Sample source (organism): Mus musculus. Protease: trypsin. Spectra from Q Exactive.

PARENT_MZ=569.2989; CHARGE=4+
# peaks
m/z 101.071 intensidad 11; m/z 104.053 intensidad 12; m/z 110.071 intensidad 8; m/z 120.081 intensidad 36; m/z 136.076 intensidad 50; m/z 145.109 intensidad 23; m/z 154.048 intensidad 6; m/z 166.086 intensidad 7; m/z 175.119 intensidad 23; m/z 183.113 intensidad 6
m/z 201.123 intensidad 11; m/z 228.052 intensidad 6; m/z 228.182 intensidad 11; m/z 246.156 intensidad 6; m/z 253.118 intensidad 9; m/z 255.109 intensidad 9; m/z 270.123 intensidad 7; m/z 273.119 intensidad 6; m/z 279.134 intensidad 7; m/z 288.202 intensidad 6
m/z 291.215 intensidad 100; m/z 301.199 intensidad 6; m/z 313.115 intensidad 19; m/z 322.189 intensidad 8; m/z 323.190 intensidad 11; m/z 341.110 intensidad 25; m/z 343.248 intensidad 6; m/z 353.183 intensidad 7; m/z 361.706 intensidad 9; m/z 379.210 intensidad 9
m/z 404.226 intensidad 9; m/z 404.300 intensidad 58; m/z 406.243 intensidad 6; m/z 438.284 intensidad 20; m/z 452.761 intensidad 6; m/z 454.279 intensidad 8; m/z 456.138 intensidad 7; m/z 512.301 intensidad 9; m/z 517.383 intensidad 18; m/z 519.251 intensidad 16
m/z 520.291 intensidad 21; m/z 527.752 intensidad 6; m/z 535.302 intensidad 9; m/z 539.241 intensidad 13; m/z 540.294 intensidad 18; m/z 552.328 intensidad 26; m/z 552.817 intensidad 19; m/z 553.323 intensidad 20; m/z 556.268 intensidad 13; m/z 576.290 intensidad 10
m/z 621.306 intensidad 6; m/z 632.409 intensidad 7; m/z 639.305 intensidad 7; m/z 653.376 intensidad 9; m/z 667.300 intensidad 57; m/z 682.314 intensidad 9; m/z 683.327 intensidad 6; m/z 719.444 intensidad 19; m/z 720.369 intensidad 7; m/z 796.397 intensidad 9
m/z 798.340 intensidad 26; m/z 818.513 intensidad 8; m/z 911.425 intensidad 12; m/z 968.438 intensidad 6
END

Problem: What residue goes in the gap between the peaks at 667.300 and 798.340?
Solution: The observed gap, 131.040, agrees with the residue mass of methionine (M), 131.040.

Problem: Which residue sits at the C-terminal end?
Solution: K, lysine.

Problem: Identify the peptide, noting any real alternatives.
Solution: {"[iTRAQ4plex]-SFC[Carbamidomethyl]QMLGSQATTVSDILK[iTRAQ4plex]": "high, 99%"}

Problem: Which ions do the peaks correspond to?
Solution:
| m/z | ion |
|---|---|
| 101.071 | immonium Q |
| 104.053 | immonium M |
| 120.081 | immonium F |
| 145.109 | whole tag |
| 255.109 | internal-GSQ-H2O |
| 273.119 | internal-GSQ |
| 291.215 | y1 |
| 379.210 | b2 |
| 404.300 | y2 |
| 517.383 | y3 |
| 539.241 | b3 |
| 632.409 | y4 |
| 639.305 | a4 |
| 667.300 | b4 |
| 719.444 | y5 |
| 798.340 | b5 |
| 818.513 | y6 |
| 911.425 | b6 |
| 968.438 | b7 |

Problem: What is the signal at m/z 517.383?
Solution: m/z 517.383 is identified as y3, representing the last 3 residues (ILK), charge 1+.

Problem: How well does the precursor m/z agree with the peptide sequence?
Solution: The theoretical m/z is 569.2983, which gives an error of +1.1 ppm.

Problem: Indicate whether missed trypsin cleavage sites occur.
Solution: No, none.